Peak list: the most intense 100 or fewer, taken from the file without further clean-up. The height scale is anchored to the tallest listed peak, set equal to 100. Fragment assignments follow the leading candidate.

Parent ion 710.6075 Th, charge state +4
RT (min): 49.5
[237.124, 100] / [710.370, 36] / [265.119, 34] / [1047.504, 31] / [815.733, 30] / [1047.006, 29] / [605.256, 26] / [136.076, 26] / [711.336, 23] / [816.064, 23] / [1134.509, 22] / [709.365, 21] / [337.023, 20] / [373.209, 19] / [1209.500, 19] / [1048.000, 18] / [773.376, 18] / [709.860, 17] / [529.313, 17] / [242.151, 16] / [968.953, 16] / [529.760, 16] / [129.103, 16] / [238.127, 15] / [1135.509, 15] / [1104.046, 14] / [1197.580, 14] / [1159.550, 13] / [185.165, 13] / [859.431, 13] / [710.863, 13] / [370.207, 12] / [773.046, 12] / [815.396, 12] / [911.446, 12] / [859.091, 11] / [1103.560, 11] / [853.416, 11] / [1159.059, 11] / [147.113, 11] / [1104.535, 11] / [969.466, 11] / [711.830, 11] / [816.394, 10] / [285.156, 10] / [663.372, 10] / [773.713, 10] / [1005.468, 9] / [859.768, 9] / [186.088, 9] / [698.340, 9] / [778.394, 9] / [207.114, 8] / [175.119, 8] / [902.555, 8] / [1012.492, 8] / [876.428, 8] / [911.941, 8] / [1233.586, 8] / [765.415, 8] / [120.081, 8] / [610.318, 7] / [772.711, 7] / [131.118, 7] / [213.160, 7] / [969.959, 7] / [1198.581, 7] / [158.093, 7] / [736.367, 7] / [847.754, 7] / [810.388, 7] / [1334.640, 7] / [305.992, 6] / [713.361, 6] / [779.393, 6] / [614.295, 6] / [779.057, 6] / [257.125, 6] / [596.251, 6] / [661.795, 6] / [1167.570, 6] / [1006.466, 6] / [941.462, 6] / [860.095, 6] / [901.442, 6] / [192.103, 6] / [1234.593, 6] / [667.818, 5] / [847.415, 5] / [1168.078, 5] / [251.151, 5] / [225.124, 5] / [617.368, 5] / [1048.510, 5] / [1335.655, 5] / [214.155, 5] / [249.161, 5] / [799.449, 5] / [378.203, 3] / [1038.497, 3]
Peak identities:
129.103  y1-H2O
136.076  Imm-Y
147.113  y1
237.124  a2
238.127  a2 isotope
257.125  int GQA
265.119  b2
370.207  int LQQ
378.203  b3
663.372  y6
667.818  y12²⁺
698.340  y19³⁺
778.394  y7
779.393  y7 isotope
859.091  y23³⁺
859.431  y23³⁺ isotope
859.768  y23³⁺ 2nd isotope
860.095  y23³⁺ 3rd isotope
911.446  y16²⁺
911.941  y16²⁺ isotope
941.462  y8
968.953  y17²⁺
1012.492  y9
1038.497  y19-NH3²⁺
1047.006  y19²⁺
1047.504  y19²⁺ isotope
1048.000  y19²⁺ 2nd isotope
1048.510  y19²⁺ 3rd isotope
1103.560  y20²⁺
1159.059  y21-NH3²⁺
1167.570  y21²⁺
1168.078  y21²⁺ isotope
1197.580  y11
1198.581  y11 isotope
1233.586  b22²⁺
1334.640  y12
1335.655  y12 isotope
Assignment: TYLQQIGVDMDKIHGQAYDSTTNLK (99%)
Source protein: Zinc finger MYM-type protein 1 (ZMYM1, Q5SVZ6) | Location: 699-723

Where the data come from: Organism: Homo sapiens. Digested with trypsin. MS/MS fragmentation: HCD.